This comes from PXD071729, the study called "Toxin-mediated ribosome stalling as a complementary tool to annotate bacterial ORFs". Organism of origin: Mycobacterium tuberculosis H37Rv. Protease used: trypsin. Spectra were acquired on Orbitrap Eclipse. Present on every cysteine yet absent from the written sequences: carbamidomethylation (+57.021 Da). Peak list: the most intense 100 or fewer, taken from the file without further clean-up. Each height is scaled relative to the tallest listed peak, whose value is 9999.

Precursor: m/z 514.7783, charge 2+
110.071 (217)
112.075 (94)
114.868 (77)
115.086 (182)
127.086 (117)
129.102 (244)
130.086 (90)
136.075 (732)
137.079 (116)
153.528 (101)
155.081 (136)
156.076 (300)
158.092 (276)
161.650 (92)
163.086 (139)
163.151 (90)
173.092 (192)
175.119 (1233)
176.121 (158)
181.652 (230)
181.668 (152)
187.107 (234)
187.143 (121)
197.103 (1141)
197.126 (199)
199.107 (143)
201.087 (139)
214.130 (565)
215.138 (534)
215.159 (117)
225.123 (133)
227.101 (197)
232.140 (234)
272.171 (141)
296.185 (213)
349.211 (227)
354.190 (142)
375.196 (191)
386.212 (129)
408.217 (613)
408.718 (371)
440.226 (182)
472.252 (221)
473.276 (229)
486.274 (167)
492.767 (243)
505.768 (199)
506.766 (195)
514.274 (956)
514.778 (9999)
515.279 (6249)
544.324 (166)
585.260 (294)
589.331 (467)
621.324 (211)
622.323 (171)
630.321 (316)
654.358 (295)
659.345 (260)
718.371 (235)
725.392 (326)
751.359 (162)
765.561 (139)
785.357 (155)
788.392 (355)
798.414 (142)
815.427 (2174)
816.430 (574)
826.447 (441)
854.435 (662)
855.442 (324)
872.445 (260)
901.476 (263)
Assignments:
m/z 155.081: internal TA-H2O
m/z 158.092: y1-NH3
m/z 173.092: internal TA
m/z 175.119: y1
m/z 176.121: y1+i
m/z 187.143: internal LT-CO
m/z 197.103: b2-NH3
m/z 199.107: internal PE-CO
m/z 201.087: internal AE
m/z 214.130: b2
m/z 215.138: internal LT
m/z 227.101: internal PE
m/z 354.190: b7-H2O²⁺
m/z 375.196: y3
m/z 408.217: y7²⁺
m/z 408.718: y7²⁺+i
m/z 440.226: b4
m/z 486.274: y8²⁺
m/z 505.768: parent-H2O²⁺
m/z 514.778: parent²⁺
m/z 515.279: parent²⁺+i
m/z 589.331: y5
m/z 654.358: b6
m/z 718.371: y6
m/z 725.392: b7
m/z 815.427: y7
m/z 816.430: y7+i
m/z 826.447: a8
m/z 854.435: b8
m/z 855.442: b8+i
Candidates: {"GRPELTAER": "near certain"}
Formula: C42H73N15O15
Bonds covered: 7 of 8
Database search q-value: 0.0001
From protein: Phenyloxazoline synthase MbtB (mbtB, P9WQ63)
Residues: 906-914
Precursor neutral mass: 1027.542 Da